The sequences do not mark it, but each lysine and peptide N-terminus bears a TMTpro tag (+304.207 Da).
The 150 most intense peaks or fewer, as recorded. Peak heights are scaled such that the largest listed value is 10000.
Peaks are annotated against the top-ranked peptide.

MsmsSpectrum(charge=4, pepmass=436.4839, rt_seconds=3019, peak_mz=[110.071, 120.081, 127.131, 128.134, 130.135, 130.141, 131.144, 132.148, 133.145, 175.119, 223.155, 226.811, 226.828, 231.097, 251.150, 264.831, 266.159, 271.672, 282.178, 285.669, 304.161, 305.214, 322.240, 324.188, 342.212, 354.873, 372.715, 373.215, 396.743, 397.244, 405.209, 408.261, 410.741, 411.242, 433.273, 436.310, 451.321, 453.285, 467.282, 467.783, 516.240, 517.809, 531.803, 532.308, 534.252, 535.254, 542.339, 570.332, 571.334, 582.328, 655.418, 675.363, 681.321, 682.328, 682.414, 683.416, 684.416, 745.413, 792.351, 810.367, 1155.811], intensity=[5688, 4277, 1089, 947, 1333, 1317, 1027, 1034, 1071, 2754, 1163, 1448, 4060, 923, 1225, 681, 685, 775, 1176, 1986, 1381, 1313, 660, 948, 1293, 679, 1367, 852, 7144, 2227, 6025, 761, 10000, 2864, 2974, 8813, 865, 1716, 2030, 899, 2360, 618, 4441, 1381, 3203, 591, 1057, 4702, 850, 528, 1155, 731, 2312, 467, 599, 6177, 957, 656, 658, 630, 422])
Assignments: y(1) at 175.119, y(2) at 304.161, y(3) at 405.209, y(4) at 534.252, y(5) at 681.321, y(6) at 810.367, b(1) at 433.273, b(2) at 570.332, b(2) 2+ at 285.669, b(3) at 683.416, b(3) 2+ at 342.212, b(4) 2+ at 410.741, b(5) 2+ at 467.282, b(6) 2+ at 531.803, b(6) 3+ at 354.873, y(4)-H2O at 516.240, y(6)-H2O at 792.351, a(2) at 542.339, a(3) at 655.418, internal HL-CO at 223.155, internal ET at 231.097, internal HL at 251.150, imm(H) at 110.071, imm(F) at 120.081, tag ion at 305.214, reporter ion at 127.131, reporter ion at 128.134, reporter ion at 130.135, reporter ion at 130.141, reporter ion at 131.144, reporter ion at 132.148, reporter ion at 133.145, b(4) 2+ isotope at 411.242, b(5) 2+ isotope at 467.783, b(6) 2+ isotope at 532.308, y(4) isotope at 535.254, b(2) isotope at 571.334, y(5) isotope at 682.328, b(3) isotope at 684.416
Candidates: {"QHLHLEFETER": "high"}
Modified residues: only the fixed ones
Formula: C71[13C]7H120N20[15N]2O23
Precursor error: -0.4 ppm
Intensity explained: 70%
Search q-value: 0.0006
Protein match: Uracil-DNA glycosylase (ung, Q6MHP0)
Protein positions: 49-59
Taxon: Bdellovibrio bacteriovorus
Measured neutral mass: 1741.906 Da

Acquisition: The sample was sourced from Bdellovibrio bacteriovorus HD100. Sample details: strain: HD100 and K-12 MG1655; material: cell pellet; genotype: wild type; medium: Ca/HEPES buffer. The enzyme used for digestion was trypsin. Spectra were acquired on Orbitrap Fusion Lumos.